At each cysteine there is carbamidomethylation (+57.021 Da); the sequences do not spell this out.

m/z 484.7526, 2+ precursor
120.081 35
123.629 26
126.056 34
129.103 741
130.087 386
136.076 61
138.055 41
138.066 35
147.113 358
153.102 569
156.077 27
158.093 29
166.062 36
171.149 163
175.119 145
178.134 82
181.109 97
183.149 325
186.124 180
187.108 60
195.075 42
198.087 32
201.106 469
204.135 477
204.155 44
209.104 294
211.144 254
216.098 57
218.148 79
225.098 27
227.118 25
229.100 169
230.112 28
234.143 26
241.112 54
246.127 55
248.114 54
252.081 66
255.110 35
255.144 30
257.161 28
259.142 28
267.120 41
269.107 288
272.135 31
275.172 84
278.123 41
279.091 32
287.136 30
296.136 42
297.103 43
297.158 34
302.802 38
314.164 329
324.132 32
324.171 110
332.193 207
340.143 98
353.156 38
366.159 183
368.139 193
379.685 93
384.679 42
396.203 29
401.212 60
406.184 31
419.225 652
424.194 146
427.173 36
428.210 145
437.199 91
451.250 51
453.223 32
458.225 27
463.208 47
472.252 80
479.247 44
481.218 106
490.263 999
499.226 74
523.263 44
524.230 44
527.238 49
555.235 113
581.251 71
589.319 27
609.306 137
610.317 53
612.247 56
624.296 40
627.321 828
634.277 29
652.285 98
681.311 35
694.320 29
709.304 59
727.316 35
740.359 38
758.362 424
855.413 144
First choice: LPMHASGAGK 0.99
Modified residues: none
Explained intensity: 73%
Bond coverage: 9 of 9
Peak assignments: y6 at 490.263 | y7 at 627.321 | y1-H2O at 129.103 | y5 at 419.225 | y2 at 204.135 | int(PM-CO) at 201.106 | y8 at 758.362 | y1-NH3 at 130.087 | y1 at 147.113 | y7 2+ at 314.164 | a2 at 183.149 | int(HA) at 209.104 | int(MH) at 269.107 | b2 at 211.144 | y4 at 332.193 | int(PMH) at 366.159 | y2-H2O at 186.124 | int(PM) at 229.100 | y9 2+ at 428.210 | y9 at 855.413 | y7-H2O at 609.306 | b3-H2O at 324.171 | int(MHA) at 340.143 | int(HA-CO) at 181.109 | y8 2+ at 379.685 | int(PMHA) at 437.199 | y3 at 275.172 | y6-H2O at 472.252 | int(PMHASG) at 581.251 | y5-H2O at 401.212 | y2-NH3 at 187.108 | int(ASG) at 216.098 | int(MH-CO) at 241.112 | a4 at 451.250 | int(PMHAS) at 524.230 | b4 at 479.247 | int(HAS) at 296.136 | int(HAS-H2O) at 278.123 | int(HASG) at 353.156 | int(MHAS) at 427.173 | int(ASG-H2O) at 198.087 | int(ASGA) at 287.136 | y3-H2O at 257.161

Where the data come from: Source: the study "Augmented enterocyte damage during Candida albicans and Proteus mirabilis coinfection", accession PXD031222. Species in the dataset: Candida albicans and Proteus mirabilis HI4320. Recorded for this sample: strain: HI4320; medium: KBM cell culture medium; treatment: none (unconditioned medium); time: 5 h. Protease for the digest: trypsin. The measurements were made on Q Exactive HF.